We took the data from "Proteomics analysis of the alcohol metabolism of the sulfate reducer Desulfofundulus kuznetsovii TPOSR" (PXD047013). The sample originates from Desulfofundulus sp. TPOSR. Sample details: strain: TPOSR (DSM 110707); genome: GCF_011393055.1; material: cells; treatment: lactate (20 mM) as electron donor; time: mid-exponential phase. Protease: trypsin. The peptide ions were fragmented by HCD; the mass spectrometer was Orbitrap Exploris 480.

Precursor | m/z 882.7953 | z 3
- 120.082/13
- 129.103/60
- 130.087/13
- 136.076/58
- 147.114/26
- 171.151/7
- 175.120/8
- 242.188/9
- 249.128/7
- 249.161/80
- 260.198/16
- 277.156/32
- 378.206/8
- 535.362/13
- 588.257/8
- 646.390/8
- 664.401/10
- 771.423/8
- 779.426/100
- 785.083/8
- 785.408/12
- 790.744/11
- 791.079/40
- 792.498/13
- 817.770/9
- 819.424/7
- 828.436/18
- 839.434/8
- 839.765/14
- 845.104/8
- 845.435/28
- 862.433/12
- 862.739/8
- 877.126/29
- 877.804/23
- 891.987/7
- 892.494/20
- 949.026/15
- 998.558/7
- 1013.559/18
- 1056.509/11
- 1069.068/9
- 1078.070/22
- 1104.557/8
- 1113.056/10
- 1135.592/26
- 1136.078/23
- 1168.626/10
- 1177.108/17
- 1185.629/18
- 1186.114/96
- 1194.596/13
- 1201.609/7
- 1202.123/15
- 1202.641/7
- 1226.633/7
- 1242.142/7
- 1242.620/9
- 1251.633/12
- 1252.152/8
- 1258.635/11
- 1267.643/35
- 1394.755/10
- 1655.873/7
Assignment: IYTDEELKNFTEEELKEFKIK, probability 90%
Formula: C121H188N26O40
Precursor mass error: +6.2 ppm
Explained intensity: 39%
Bond coverage: 8 of 20
Stretches of unproven order: I1-Y2, D4-L7, K8-L15, F18-K19
Explained peaks:
ion	m/z
imm F	120.082
y1-H2O+	129.103
y1-NH3+	130.087
imm Y	136.076
y1+	147.114
y2-H2O+	242.188
a2+	249.161
y2+	260.198
b2+	277.156
b3+	378.206
y4+	535.362
y5-H2O+	646.390
y5+	664.401
y19+++	790.744
y6+	792.498
y13-NH3++	819.424
precursor-NH3+++	877.126
y14++	891.987
b17++	1056.509
y17-NH3++	1069.068
y19-NH3++	1177.108
y20-NH3++	1258.635